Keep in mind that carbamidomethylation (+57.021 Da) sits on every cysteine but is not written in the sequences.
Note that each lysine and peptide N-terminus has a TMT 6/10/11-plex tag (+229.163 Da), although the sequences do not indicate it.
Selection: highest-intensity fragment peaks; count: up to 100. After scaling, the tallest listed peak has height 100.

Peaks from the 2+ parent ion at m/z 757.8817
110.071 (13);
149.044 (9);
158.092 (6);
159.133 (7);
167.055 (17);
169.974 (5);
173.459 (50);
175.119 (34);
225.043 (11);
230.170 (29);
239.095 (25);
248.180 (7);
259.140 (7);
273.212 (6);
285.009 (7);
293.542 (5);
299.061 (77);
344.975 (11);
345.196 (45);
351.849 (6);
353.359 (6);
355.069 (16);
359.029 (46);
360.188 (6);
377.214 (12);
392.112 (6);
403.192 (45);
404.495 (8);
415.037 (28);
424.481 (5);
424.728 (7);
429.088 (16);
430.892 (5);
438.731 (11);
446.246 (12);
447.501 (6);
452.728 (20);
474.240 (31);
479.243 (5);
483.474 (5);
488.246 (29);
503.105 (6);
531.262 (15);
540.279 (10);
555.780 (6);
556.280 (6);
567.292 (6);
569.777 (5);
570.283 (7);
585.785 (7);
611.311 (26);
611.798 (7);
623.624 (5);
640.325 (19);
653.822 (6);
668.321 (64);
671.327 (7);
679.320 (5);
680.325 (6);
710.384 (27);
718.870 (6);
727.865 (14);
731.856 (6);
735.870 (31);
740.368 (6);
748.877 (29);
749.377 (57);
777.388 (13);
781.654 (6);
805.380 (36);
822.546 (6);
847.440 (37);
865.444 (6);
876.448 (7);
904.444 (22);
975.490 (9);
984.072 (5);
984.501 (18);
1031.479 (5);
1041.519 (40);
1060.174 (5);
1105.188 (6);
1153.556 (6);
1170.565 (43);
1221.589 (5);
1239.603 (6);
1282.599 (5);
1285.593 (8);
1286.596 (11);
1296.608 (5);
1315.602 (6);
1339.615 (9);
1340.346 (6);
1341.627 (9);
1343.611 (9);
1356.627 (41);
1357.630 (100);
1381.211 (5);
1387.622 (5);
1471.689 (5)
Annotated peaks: 175.119 -> y1 +R | 377.214 -> y3 +TT | 540.279 -> y4 +Y | 611.311 -> y5 +A | 710.384 -> y6 +V | 847.440 -> y7 +H | 984.501 -> y8 +H | 1041.519 -> y9 +G | 1170.565 -> y10 +E | 585.785 -> y10^2 | 345.196 -> b1 +D | 474.240 -> b2 +E | 531.262 -> b3 +G | 668.321 -> b4 +H | 805.380 -> b5 +H | 403.192 -> b5^2 | 904.444 -> b6 +V | 452.728 -> b6^2 | 975.490 -> b7 +A | 488.246 -> b7^2 | 569.777 -> b8^2 +Y | 1239.603 -> b9 +T | 158.092 -> y1-NH3 | 259.140 -> y2-NH3 | 360.188 -> y3-NH3 | 479.243 -> b7-H2O^2 | 1221.589 -> b9-H2O | 446.246 -> a2 | 640.325 -> a4 | 777.388 -> a5 | 876.448 -> a6 | 748.877 -> precursor-H2O^2 | 110.071 -> immonium H | 230.170 -> intact tag | 570.283 -> b8^2 iso1
Best candidate: DEGHHVAYTTR
Match confidence: very strong
Elemental formula: C62[13C]4H100N19[15N]O21; Calculated monoisotopic mass: 1513.7476 Da; Share of listed intensity explained: 46%; Backbone bonds with an ion: 10 of 10; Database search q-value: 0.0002; Protein: Mucin-2 (MUC2, Q02817); Measured neutral mass: 1513.749 Da

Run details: Species: Homo sapiens. Experimental condition: material: sperm from semen; clinical group: normal. Protein digestion was performed with trypsin. Tandem mass spectra were obtained on Orbitrap Fusion by means of HCD fragmentation.